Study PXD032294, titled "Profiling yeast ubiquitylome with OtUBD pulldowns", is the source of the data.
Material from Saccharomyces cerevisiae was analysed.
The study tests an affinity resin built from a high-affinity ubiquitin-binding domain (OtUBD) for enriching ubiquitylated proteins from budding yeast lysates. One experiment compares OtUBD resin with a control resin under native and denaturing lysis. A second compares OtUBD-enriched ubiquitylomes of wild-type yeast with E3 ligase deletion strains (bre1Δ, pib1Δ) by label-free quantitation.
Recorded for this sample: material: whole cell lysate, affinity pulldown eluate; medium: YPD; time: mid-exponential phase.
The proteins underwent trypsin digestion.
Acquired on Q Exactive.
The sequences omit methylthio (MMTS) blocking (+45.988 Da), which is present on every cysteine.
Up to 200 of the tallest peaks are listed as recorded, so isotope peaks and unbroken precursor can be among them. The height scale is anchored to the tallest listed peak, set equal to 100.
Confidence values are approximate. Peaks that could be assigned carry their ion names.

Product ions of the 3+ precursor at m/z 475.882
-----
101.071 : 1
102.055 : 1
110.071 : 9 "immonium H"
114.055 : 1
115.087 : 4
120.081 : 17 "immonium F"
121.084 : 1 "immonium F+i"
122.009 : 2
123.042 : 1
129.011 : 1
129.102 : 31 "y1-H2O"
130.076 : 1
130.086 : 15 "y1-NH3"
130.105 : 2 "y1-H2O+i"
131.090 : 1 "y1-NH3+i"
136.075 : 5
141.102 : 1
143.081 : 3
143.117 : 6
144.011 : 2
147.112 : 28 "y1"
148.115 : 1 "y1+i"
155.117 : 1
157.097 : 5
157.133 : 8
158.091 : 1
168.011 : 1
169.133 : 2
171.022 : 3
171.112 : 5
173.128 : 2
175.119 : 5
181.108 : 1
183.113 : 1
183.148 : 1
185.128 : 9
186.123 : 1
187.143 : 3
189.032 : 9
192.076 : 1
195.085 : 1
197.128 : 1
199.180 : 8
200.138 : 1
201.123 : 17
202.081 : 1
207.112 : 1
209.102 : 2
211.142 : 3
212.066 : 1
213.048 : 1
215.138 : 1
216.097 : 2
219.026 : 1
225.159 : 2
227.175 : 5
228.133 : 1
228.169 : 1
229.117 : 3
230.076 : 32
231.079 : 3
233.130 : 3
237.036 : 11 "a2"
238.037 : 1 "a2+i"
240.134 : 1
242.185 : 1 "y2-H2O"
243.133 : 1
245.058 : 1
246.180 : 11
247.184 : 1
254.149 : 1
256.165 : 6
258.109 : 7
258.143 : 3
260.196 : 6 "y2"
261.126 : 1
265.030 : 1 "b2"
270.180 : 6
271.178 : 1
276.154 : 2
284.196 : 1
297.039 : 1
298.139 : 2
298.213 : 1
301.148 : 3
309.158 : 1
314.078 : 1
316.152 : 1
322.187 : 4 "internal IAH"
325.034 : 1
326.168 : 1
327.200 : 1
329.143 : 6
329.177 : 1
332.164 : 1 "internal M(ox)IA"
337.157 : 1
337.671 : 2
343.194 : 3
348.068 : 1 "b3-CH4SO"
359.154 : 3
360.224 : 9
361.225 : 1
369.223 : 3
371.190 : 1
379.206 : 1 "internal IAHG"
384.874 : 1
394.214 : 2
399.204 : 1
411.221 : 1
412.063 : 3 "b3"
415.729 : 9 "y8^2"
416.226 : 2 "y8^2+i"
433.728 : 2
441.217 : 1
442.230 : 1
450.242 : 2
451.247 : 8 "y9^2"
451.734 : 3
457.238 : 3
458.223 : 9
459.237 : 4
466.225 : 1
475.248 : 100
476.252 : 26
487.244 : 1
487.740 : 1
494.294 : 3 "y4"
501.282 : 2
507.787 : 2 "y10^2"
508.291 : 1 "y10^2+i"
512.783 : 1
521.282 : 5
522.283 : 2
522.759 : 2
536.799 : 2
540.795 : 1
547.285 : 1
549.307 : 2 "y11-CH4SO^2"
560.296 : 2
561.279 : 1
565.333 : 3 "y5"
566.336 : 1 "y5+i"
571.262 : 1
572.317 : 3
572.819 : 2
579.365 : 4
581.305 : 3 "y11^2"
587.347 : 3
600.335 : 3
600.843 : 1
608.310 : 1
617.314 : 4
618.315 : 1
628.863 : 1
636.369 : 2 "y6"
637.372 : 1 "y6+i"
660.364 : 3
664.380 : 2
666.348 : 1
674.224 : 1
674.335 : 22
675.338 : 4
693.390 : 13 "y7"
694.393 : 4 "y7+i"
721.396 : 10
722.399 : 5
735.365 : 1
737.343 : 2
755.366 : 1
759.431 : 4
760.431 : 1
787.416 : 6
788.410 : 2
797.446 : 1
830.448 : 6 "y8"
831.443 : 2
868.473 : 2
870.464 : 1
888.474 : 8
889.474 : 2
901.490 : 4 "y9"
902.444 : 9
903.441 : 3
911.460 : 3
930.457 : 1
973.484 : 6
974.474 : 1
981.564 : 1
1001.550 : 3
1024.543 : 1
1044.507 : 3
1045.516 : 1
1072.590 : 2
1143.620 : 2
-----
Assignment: DCM(ox)IAHGAASFLK
Confidence in the match: confident, 99%
Formula: C60H96N16O18S3 | Theoretical neutral mass: 1424.6251 Da | Explained intensity: 26% | Bond coverage: 10 of 12 | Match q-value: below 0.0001 | Order taken from the database: D1-C2, S10-F11